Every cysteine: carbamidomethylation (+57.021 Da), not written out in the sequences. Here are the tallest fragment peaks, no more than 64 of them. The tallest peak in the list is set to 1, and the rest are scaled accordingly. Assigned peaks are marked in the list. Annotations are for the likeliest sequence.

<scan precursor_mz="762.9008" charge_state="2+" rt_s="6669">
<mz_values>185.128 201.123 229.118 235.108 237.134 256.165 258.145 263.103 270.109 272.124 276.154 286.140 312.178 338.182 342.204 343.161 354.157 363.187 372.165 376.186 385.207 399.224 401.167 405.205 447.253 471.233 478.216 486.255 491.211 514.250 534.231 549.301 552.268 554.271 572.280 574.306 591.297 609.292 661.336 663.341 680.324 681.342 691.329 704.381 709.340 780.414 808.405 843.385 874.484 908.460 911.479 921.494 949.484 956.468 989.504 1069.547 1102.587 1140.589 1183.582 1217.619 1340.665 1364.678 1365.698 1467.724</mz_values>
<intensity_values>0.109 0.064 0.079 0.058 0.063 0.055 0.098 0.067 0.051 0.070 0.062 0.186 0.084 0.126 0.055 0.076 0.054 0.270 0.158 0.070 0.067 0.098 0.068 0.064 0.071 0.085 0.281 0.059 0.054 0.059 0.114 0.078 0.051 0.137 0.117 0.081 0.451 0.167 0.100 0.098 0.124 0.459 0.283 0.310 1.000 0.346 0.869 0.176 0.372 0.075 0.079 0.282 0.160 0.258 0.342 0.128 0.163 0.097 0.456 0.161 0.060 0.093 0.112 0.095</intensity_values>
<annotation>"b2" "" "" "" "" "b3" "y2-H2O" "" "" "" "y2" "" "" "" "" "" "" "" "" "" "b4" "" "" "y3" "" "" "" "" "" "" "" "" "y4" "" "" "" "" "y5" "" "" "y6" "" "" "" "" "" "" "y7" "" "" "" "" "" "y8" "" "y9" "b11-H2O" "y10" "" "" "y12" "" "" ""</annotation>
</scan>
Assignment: IAAEAILYAGFEEK (0.99)
Elemental formula: C71H109N15O22
Precursor error: -0.1 ppm
Explained intensity: 16%
Cleavages seen: 11 of 13
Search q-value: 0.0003
Source protein: Uncharacterized protein (g.18463, A0A1B6FHW4)
Residues: 102-115
Neutral mass: 1523.787 Da
Order taken from the database: I1-A2, E13-K14

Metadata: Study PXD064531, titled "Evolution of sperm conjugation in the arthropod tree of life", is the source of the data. The sample: organism: Cuerna striata; material: spermatostyles (pooled from several males); extract: SDS-PAGE gel slice, in-gel tryptic digest; fraction: gel slice 3. Digestion protease: trypsin. The peptides were measured on Orbitrap Fusion Lumos.